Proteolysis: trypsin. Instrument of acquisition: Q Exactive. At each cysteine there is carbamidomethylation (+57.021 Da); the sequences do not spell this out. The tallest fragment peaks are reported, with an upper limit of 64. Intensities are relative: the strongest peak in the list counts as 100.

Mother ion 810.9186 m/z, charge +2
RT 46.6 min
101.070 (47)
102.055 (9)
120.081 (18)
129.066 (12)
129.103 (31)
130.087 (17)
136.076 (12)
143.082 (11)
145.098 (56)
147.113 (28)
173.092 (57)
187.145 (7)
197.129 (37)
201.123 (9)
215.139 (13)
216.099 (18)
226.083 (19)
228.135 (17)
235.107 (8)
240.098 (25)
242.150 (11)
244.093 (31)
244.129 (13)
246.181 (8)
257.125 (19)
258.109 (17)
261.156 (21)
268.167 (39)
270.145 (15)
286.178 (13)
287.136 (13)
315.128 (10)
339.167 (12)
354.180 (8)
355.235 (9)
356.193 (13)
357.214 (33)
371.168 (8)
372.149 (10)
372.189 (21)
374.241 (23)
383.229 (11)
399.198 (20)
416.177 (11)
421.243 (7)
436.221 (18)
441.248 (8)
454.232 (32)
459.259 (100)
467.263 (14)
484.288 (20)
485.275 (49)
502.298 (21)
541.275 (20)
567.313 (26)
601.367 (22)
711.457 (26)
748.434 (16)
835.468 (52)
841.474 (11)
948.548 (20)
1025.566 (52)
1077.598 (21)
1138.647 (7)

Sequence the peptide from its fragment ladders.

Neutral precursor mass: 1619.823 Da, from m/z 810.9186 at charge 2+.

y-ion series, C-terminus onward, starting at 19.018 (water plus a proton):
y1 147.113: +128.095 = K
y2 246.181: +99.068 = V
y3 374.241: +128.060 = Q
y4 502.298: +128.057 = Q
y5 601.367: +99.069 = V
y6 748.434: +147.067 = F
y7 835.468: +87.034 = S
y8 948.548: +113.080 = L/I
y9 1077.598: +129.050 = E
Between the last y ion and the whole peptide (MH+): 543.23 = a gap, not read here

Take a proton (1.007) as the start and read the b series from the N-terminus:
b2 173.092: +172.085 = perhaps A + T (order unknown)
b3 287.136: +114.044 = N
b4 416.177: +129.041 = E

Across the two ladders, b 416.177 to the complement of y 1077.598: 128.06 = Q

Reading, N- to C-terminus: <172.085>NEQELSFVQQVK (unresolved stretches are given as masses). Leu and Ile weigh the same, so both are written L.

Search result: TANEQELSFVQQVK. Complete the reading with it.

TA accounts for the 172.085 gap (calc. 172.085).
Whole peptide: calculated 1619.816 Da, measured 1619.823.

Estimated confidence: 99%
Peak identities: 147.113 y1+ +K; 246.181 y2+ +V; 374.241 y3+ +Q; 502.298 y4+ +Q; 601.367 y5+ +V; 748.434 y6+ +F; 835.468 y7+ +S; 948.548 y8+ +L; 1077.598 y9+ +E; 173.092 b2+ +TA; 287.136 b3+ +N; 416.177 b4+ +E; 129.103 y1-H2O+; 130.087 y1-NH3+; 357.214 y3-NH3+; 484.288 y4-H2O+; 485.275 y4-NH3+; 145.098 a2+; 315.128 internal ANE; 356.193 internal VQQ; 372.149 internal NEQ; 101.070 immonium Q; 102.055 immonium E; 120.081 immonium F